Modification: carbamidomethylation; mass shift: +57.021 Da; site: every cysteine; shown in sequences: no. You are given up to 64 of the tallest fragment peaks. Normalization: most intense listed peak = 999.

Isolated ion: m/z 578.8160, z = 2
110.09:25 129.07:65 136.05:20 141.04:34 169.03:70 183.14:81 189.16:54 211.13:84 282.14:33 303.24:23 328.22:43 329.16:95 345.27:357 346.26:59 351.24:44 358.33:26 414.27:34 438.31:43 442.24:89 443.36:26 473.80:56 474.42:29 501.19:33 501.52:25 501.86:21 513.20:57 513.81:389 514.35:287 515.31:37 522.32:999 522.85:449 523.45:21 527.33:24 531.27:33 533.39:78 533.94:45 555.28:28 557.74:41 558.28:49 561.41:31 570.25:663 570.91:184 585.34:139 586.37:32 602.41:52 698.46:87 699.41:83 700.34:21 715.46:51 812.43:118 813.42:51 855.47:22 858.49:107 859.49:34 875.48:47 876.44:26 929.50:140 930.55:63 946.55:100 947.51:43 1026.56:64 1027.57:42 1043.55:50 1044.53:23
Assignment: IPACIAGERR[Methyl]
How sure: toss-up
Alternative assignments: IPACIAGER[Methyl]R (long shot)
The peaks do not settle the modification site.
Peak labels (first sequence):
m/z 183.14: a2
m/z 189.16: y1
m/z 211.13: b2
m/z 282.14: b3
m/z 328.22: y2-NH3
m/z 345.27: y2
m/z 358.33: y6++
m/z 414.27: a4
m/z 438.31: y7++
m/z 442.24: b4
m/z 443.36: b4 M+1
m/z 473.80: y8++
m/z 474.42: y3
m/z 514.35: y4-NH3
m/z 515.31: y4-NH3 M+1
m/z 522.32: y9++
m/z 527.33: a5
m/z 531.27: y4
m/z 555.28: b5
m/z 570.25: parent-H2O++
m/z 585.34: y5-NH3
m/z 586.37: y5-NH3 M+1
m/z 602.41: y5
m/z 698.46: y6-NH3
m/z 715.46: y6
m/z 812.43: b8
m/z 813.42: b8 M+1
m/z 858.49: y7-NH3
m/z 859.49: y7-NH3 M+1
m/z 875.48: y7
m/z 876.44: y7 M+1
m/z 929.50: y8-NH3
m/z 930.55: y8-NH3 M+1
m/z 946.55: y8
m/z 947.51: y8 M+1
m/z 1026.56: y9-NH3
m/z 1027.57: y9-NH3 M+1
m/z 1043.55: y9
m/z 1044.53: y9 M+1

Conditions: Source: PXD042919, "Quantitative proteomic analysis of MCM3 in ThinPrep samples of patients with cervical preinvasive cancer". This sample is of Homo sapiens origin. Pilot clinical proteomics study testing whether proteins measured in residual ThinPrep cervical cytology samples (notably MCM3 and EVPL) can discriminate women with no lesion (NILM), ASC-US and low-grade lesion or worse (≥LSIL). These runs are the label-free DDA shotgun analyses of individual patient ThinPrep samples, measured in monthly batches on two Orbitrap instruments; targeted PRM was used for quantification. Experimental condition: material: cervical cytology cells (ThinPrep liquid-based sample); method: Orbitrap Fusion, DDA. Proteins were subjected to digestion with trypsin. Low-resolution MS/MS; allow 0.5 m/z on fragment masses.